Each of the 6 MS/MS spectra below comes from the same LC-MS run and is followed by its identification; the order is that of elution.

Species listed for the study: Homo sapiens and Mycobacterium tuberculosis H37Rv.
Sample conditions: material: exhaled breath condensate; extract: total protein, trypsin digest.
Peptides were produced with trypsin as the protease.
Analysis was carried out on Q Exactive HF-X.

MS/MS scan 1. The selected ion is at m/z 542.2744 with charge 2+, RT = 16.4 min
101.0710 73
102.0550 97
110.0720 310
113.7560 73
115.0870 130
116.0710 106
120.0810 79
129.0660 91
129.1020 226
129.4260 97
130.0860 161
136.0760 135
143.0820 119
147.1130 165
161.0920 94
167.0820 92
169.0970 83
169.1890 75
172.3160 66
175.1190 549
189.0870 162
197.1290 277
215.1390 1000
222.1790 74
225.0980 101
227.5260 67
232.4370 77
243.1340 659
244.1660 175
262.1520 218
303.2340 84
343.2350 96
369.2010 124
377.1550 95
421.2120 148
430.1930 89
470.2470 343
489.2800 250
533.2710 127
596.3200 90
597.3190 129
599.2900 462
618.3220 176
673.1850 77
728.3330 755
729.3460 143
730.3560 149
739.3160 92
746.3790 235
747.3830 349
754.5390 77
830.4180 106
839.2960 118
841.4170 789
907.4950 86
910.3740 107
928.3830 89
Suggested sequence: EILEETGHR (near certain, 99%)
Modifications: none
Calculated mass: 1082.5356 Da
Neutral mass: 1082.534 Da
Stretches of unproven order: E1-I2, G7-H8
Fragment ions: a1 102.0550 | imm. H 110.0720 | y1 175.1190 | a2 215.1390 | b2 243.1340 | y3 369.2010 | y7++ 421.2120 | y4 470.2470 | parent-H2O++ 533.2710 | y5 599.2900 | y6 728.3330 | y7 841.4170

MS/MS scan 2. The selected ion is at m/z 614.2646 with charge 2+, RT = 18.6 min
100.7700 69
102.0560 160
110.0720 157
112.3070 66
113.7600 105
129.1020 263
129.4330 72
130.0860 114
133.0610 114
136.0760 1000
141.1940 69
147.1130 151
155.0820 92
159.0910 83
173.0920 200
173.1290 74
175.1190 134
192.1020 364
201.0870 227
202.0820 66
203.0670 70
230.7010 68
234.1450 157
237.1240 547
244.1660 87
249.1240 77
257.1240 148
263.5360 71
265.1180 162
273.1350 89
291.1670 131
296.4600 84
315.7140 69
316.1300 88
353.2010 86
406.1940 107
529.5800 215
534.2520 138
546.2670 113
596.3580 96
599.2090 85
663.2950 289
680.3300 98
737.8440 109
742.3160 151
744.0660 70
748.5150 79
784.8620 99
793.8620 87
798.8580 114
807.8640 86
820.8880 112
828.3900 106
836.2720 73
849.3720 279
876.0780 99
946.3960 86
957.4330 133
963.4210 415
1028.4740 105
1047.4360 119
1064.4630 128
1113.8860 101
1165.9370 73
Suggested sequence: YTNWEQDGSK (near certain, 99%)
Modifications: none
Calculated mass: 1226.5204 Da
Neutral mass: 1226.515 Da
Stretches of unproven order: none
Fragment ions: imm. E 102.0560 | y1-H2O 129.1020 | y1-NH3 130.0860 | imm. Y 136.0760 | y1 147.1130 | imm. W 159.0910 | y2 234.1450 | a2 237.1240 | b2 265.1180 | y3 291.1670 | int(WE) 316.1300 | y4 406.1940 | y5 534.2520 | y6 663.2950 | y7 849.3720 | y8-NH3 946.3960 | y8 963.4210 | y9-NH3 1047.4360 | y9 1064.4630

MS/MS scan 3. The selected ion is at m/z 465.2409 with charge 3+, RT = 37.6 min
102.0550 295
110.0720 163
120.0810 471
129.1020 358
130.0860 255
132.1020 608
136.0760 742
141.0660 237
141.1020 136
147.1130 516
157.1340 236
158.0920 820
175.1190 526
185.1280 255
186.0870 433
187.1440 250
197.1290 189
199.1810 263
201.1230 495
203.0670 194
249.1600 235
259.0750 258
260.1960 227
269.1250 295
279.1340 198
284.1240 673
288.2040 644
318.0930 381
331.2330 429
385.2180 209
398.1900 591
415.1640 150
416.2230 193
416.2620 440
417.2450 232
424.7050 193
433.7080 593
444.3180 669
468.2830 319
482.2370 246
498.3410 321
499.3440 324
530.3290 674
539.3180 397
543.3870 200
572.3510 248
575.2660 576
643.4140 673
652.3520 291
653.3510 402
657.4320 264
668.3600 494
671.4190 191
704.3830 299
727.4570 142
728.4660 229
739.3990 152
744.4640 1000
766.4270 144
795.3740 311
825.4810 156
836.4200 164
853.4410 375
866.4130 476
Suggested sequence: RLDGHTDAPADLL (near certain, 99%)
Modifications: none
Calculated mass: 1392.6997 Da
Neutral mass: 1392.701 Da
Stretches of unproven order: R1-D3, G4-D7, A10-D11
Fragment ions: imm. H 110.0720 | y1 132.1020 | b3 385.2180 | b7++ 398.1900 | b8-H2O++ 424.7050 | b8++ 433.7080 | b9++ 482.2370 | b11++ 575.2660 | b7 795.3740 | b8 866.4130

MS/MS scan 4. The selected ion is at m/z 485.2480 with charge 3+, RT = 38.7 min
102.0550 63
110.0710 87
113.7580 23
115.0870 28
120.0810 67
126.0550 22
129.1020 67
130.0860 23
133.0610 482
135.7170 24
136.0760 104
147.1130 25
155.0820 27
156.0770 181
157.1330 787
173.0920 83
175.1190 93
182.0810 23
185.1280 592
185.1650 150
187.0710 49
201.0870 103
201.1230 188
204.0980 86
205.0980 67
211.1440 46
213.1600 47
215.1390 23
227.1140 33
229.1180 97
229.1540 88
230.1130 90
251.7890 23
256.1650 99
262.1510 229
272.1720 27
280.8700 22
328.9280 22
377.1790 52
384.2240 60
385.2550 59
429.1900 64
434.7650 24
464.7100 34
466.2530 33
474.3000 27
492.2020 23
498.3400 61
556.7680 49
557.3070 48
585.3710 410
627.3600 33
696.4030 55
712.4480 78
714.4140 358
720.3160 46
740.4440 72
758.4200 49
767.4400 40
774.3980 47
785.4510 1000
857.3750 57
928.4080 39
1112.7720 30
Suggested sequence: VELALAHLDDN[Deamidated]SR (very likely, 90%)
Modifications: deamidation on N11
Calculated mass: 1452.7209 Da
Neutral mass: 1452.722 Da
Stretches of unproven order: V1-E2, A4-L5, L8-D9
Fragment ions: imm. E 102.0550 | imm. H 110.0710 | y1 175.1190 | a2 201.1230 | b2 229.1180 | y2 262.1510 | y3 377.1790 | y7++ 429.1900 | y8++ 464.7100 | y4 492.2020 | y10++ 556.7680 | y6 720.3160 | y7 857.3750 | y8 928.4080

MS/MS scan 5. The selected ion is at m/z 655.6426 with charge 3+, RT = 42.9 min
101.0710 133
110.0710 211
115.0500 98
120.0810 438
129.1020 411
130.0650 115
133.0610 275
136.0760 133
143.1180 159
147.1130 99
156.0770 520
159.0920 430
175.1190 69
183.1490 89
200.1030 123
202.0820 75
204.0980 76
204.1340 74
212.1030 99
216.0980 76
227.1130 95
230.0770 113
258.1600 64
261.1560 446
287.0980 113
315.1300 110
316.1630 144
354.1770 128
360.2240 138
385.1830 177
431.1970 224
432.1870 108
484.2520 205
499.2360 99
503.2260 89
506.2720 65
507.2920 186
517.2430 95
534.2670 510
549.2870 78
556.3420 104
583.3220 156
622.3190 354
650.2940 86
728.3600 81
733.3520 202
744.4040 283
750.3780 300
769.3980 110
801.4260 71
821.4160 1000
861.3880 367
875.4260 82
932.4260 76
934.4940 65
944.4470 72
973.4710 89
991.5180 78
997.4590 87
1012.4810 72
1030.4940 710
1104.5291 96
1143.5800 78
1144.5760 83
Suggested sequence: KPGETGGTFSAAPNFAFEH (very likely, 90%)
Modifications: none
Calculated mass: 1963.9064 Da
Neutral mass: 1963.906 Da
Stretches of unproven order: K1-T8, S10-A11, P13-N14, F17-E18
Fragment ions: imm. H 110.0710 | imm. F 120.0810 | y1 156.0770 | int(TGG) 216.0980 | int(AAPN) 354.1770 | y7++ 431.1970 | y3 432.1870 | y4 503.2260 | y5 650.2940 | b8 728.3600 | y7 861.3880 | b9 875.4260 | y8 932.4260 | b10-H2O 944.4470 | b12 1104.5291

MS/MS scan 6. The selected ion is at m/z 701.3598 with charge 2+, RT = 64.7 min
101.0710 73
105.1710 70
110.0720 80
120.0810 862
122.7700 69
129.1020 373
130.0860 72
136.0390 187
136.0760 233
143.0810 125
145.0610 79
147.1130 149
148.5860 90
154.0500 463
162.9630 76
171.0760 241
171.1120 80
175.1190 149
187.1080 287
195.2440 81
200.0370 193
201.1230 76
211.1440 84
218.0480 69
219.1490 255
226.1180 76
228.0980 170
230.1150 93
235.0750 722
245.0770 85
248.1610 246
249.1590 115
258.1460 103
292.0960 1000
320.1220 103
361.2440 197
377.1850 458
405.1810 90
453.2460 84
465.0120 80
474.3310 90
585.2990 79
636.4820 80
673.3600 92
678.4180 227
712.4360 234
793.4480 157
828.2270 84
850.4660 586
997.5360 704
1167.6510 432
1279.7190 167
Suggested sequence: SM[Oxidation]GLFGN[Deamidated]GFLLTK (near certain, 99%)
Modifications: oxidation on M2 and deamidation on N7
Calculated mass: 1400.7010 Da
Neutral mass: 1400.705 Da
Stretches of unproven order: S1-M2, G8-F9
Fragment ions: imm. F 120.0810 | y1-H2O 129.1020 | y1-NH3 130.0860 | y1 147.1130 | b2-CH4SO 171.0760 | int(GL) 171.1120 | b3-CH4SO 228.0980 | b2 235.0750 | y2 248.1610 | b3 292.0960 | int(FGN[Deamidated]) 320.1220 | y3 361.2440 | a4 377.1850 | b4 405.1810 | y4 474.3310 | y6 678.4180 | y7 793.4480 | y8 850.4660 | y9 997.5360 | y11 1167.6510